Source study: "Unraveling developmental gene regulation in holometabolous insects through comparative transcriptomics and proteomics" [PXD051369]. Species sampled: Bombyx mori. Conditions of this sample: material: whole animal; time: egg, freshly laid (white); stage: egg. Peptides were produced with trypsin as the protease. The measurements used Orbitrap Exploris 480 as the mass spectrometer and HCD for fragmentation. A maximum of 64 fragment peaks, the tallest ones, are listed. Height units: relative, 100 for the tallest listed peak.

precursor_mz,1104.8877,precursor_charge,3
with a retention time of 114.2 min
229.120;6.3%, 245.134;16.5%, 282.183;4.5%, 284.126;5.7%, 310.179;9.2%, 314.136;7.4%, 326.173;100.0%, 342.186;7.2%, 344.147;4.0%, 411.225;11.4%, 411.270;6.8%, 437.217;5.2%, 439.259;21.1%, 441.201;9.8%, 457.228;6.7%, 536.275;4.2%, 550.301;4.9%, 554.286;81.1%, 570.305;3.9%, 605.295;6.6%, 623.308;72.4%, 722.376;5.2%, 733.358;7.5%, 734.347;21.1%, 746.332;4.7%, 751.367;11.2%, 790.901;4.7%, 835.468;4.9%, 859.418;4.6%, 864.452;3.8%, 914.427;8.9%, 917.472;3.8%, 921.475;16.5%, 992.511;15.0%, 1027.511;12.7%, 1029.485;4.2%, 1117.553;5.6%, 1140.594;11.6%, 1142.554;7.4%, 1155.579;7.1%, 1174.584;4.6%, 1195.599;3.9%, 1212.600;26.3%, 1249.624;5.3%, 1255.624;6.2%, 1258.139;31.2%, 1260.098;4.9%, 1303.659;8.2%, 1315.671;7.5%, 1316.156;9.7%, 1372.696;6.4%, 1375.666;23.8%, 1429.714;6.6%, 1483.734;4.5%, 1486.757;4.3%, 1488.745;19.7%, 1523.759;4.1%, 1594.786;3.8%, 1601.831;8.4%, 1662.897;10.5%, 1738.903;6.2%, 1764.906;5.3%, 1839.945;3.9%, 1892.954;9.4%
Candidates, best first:
1. MLPLDLDPALSFC[Carbamidomethyl]THLLYGYAGIQPDTYK [near certain, 99%]
Intensity explained: 75%
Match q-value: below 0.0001
Precursor neutral mass: 3311.641 Da
Residues the ladder does not order: M1-L2, L6-D7, P8-L10, S11-C13, P25-D26, Y28-K29
Peak labels: 310.179 -> y2 | 411.225 -> y3 | 623.308 -> y5 | 751.367 -> y6 | 864.452 -> y7 | 921.475 -> y8 | 992.511 -> y9 | 1155.579 -> y10 | 1212.600 -> y11 | 1375.666 -> y12 | 1488.745 -> y13 | 1601.831 -> y14 | 1738.903 -> y15 | 1839.945 -> y16 | 1117.553 -> y19(2+) | 1258.139 -> y22(2+) | 1429.714 -> y25(2+) | 245.134 -> b2 | 342.186 -> b3 | 570.305 -> b5 | 605.295 -> y5-H2O | 733.358 -> y6-H2O | 734.347 -> y6-NH3 | 1249.624 -> y22-NH3(2+) | 229.120 -> int LD | 282.183 -> int PAL | 284.126 -> int DPA | 314.136 -> int PDT | 326.173 -> int PLD | 344.147 -> int DLD | 439.259 -> int LPLD | 441.201 -> int DLDP | 554.286 -> int PLDLD